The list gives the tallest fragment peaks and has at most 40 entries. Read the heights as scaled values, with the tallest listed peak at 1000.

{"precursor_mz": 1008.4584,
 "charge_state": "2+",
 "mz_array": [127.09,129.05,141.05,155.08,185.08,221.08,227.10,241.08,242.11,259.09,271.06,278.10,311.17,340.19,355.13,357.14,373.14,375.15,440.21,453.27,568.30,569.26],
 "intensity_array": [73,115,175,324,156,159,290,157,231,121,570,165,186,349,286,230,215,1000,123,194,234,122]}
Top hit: EENITVPELLDEC[Carbamidomethyl]VPGSD
Probability correct: 0.90
Other contenders: none close
Mods: carbamidomethylation on C13
Molecular formula: C84H134N20O35S
Calculated monoisotopic mass: 2014.9041 Da
Precursor mass error: -0.9 ppm
Backbone bonds with an ion: 5 of 17
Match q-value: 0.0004
Source protein: RCG35608 (Obp2b, A6MGQ9)
Residues: 159-176
Species: Rattus norvegicus
Observed mass: 2014.902 Da
Residues whose order the peaks leave open: I4-V14, S17-D18
Matched peaks:
- 221.08: y2
- 278.10: y3
- 375.15: y4
- 259.09: b2
- 373.14: b3
- 357.14: y4-H2O
- 241.08: b2-H2O
- 355.13: b3-H2O
- 569.26: b5-H2O
- 127.09: internal PG-CO
- 155.08: internal PG
- 227.10: internal PE
- 242.11: internal PGS
- 340.19: internal PEL
- 453.27: internal PELL
- 568.30: internal PELLD

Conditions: The sample comes from Rattus norvegicus. The sample: method: nanoLC-MS/MS, data-dependent acquisition, label-free. Proteins were proteolysed with trypsin.